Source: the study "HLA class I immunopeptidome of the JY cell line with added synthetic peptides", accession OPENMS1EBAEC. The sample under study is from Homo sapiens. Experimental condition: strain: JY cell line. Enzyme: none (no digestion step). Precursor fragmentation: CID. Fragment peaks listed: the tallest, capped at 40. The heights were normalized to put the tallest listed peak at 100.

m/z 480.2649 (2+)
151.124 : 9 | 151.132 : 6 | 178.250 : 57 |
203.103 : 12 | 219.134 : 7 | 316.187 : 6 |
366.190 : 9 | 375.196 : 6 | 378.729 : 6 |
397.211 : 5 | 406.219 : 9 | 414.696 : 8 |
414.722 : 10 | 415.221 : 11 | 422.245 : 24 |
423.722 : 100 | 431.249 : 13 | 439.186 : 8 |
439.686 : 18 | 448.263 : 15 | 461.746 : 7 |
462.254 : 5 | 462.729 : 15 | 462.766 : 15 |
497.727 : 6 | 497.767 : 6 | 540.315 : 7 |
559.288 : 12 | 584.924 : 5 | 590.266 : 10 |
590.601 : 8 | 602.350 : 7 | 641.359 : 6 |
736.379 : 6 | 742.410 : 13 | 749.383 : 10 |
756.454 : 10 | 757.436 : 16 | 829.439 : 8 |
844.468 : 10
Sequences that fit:
1. IPM(ox)TGKPSL (prob. 99%)
Elemental formula: C42H74N10O13S
Calculated mass: 958.5158 Da
Precursor mass error: -0.5 ppm
Explained intensity: 31%
Bonds covered: 5 of 8
Taxon: Homo sapiens
Peaks accounted for: 219.134 y2 | 316.187 y3 | 602.350 y6 | 749.383 y7 | 375.196 y7^2 | 423.722 y8^2 | 366.190 y7-H2O^2 | 448.263 precursor-CH4SO^2
Looks chimeric with: NPKSLTTSL [z=2] - 540.315 b5 | 641.359 b6 | 742.410 b7 | 829.439 b8